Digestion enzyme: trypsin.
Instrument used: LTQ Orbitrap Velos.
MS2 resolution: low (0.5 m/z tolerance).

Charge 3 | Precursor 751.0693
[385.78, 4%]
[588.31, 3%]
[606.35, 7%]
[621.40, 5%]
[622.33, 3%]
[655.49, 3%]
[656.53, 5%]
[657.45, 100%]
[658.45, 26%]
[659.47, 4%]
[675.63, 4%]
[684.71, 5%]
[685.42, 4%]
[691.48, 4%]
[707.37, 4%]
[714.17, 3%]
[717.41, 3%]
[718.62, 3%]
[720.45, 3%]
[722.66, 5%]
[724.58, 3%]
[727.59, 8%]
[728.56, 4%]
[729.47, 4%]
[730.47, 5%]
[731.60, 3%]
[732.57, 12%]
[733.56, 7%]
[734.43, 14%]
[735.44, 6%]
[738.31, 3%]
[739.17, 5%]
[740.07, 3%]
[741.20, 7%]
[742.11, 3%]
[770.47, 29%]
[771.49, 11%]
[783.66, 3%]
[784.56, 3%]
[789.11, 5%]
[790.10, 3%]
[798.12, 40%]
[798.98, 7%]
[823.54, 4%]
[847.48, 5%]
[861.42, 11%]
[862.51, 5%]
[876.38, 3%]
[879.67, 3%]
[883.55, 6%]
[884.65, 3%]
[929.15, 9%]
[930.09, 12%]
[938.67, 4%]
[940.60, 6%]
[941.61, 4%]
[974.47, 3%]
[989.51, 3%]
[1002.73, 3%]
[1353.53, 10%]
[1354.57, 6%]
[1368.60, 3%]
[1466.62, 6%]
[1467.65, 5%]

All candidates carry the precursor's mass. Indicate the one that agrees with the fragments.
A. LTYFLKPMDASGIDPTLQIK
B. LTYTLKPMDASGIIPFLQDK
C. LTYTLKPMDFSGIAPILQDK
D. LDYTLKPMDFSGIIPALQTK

Candidate D.

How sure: confident
Ions assigned: y7^2 (385.78); b5 (606.35); b11^2 (656.53); y6 (657.45); y6 M+1 (658.45); b6-NH3 (717.41); b13-H2O^2 (732.57); b6 (734.43); b6 M+1 (735.44); y7 (770.47); y7 M+1 (771.49); b14^2 (798.12); y15^2 (823.54); y8 (883.55); y8 M+1 (884.65); b17^2 (938.67); y9 (940.60); y9 M+1 (941.61); b18^2 (1002.73); b12 (1368.60)